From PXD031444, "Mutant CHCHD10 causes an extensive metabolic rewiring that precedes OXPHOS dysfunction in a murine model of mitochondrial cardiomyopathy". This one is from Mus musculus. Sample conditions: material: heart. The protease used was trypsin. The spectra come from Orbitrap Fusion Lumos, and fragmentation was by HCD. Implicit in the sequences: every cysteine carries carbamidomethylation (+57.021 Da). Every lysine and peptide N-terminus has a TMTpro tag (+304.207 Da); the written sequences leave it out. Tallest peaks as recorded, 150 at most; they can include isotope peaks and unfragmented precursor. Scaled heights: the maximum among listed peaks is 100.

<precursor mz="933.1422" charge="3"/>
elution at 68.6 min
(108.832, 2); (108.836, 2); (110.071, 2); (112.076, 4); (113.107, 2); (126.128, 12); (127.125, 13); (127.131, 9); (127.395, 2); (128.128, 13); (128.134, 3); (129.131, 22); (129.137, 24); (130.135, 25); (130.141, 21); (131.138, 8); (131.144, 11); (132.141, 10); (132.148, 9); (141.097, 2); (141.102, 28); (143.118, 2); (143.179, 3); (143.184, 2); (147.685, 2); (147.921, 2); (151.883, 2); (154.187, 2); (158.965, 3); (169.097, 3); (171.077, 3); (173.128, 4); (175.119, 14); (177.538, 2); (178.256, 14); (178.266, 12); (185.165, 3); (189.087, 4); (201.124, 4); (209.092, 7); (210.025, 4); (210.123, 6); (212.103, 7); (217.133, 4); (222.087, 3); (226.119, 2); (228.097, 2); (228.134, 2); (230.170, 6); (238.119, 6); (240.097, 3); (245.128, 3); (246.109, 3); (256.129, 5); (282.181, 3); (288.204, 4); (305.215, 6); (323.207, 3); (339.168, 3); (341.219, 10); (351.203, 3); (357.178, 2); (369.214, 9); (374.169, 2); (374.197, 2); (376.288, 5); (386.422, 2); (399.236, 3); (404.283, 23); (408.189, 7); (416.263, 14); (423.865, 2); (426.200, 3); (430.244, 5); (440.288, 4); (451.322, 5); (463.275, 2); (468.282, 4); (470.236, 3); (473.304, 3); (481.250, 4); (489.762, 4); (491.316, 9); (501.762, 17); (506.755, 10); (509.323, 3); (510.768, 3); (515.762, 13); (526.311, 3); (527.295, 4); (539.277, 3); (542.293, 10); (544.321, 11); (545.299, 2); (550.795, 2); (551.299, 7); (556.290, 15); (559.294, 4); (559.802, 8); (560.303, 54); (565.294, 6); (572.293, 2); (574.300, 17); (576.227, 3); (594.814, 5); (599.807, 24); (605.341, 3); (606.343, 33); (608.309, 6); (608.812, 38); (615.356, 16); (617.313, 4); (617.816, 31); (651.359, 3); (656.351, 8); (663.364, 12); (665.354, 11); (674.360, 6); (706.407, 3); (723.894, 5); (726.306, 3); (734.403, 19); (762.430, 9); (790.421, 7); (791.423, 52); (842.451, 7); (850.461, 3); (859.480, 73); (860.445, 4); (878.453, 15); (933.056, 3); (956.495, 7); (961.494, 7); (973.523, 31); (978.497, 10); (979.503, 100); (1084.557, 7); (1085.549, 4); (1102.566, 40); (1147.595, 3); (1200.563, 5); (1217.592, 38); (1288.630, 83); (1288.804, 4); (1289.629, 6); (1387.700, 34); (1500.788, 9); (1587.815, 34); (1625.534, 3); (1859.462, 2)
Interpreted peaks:
126.128: reporter ion
127.125: reporter ion
127.131: reporter ion
128.128: reporter ion
128.134: reporter ion
129.131: reporter ion
129.137: reporter ion
130.135: reporter ion
130.141: reporter ion
131.138: reporter ion
131.144: reporter ion
132.141: reporter ion
132.148: reporter ion
175.119: y1
288.204: y2
305.215: whole tag
376.288: a1
399.236: y4-NH3
404.283: b1
416.263: y4
430.244: y8++
473.304: b2-H2O
491.316: b2
527.295: y5-NH3
544.321: y5
615.356: y6
762.430: y7
842.451: y8-NH3
859.480: y8
860.445: b7-NH3
878.453: y17-H2O++
956.495: y9-NH3
973.523: y9
1084.557: y10-H2O
1102.566: y10
1200.563: y11-NH3
1217.592: y11
1288.630: y12
1289.629: y12 isotope
1387.700: y13
1500.788: y14
1587.815: y15
Candidate: VSNGAGSM[+15.9949]SVSLVADENPFAQGALR (prob. 99%)
Molecular formula: C112[13C]7H194N32[15N]2O41S
Calculated mass: 2796.4037 Da
Explained intensity: 46%
Bond coverage: 16 of 24
Stretches of unproven order: N3-V10, G22-A23